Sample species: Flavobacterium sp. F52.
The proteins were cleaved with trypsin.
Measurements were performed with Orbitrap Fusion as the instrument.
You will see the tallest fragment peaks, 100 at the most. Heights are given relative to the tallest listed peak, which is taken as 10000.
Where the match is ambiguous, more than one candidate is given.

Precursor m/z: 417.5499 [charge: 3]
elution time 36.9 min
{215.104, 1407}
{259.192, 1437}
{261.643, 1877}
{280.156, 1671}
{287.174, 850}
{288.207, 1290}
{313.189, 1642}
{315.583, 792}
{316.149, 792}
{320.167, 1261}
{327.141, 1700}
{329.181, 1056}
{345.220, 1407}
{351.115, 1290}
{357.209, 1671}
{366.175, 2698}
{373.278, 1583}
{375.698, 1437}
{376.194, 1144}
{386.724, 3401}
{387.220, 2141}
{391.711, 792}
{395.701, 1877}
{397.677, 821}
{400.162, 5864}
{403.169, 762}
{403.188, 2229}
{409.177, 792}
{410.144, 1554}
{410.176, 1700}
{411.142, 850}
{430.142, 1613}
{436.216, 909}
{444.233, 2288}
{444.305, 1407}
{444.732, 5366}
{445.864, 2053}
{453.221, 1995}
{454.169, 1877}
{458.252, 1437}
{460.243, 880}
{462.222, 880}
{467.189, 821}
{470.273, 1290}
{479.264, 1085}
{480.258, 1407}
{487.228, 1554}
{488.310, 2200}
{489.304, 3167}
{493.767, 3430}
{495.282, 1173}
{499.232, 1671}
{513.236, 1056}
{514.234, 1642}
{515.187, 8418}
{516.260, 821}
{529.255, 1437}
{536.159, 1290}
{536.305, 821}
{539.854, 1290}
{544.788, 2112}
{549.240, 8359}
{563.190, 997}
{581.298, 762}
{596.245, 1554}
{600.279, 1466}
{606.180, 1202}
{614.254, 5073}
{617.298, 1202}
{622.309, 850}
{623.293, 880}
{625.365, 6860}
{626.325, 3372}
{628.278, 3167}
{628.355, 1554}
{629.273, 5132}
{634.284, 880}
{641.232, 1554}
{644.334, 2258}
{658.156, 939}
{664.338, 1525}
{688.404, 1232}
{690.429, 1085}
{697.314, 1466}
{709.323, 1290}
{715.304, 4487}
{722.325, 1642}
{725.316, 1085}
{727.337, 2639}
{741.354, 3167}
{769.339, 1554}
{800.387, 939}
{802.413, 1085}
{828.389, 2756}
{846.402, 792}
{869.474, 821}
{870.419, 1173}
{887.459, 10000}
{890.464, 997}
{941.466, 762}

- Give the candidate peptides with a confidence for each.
  YTVDFHDILK, probability 0.99

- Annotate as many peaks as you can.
  y3 = 373.278, y4 = 488.310, y5 = 625.365, y5^2 = 313.189, y6^2 = 386.724, y7 = 887.459, y7^2 = 444.233, y8^2 = 493.767, y7-NH3 = 870.419, b8-H2O^2 = 487.228

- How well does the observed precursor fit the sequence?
  Theoretical m/z 417.5520; mass error -5.1 ppm.

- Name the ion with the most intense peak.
  mz=887.459; ion=y7; description=the last 7 residues (DFHDILK), charge 1+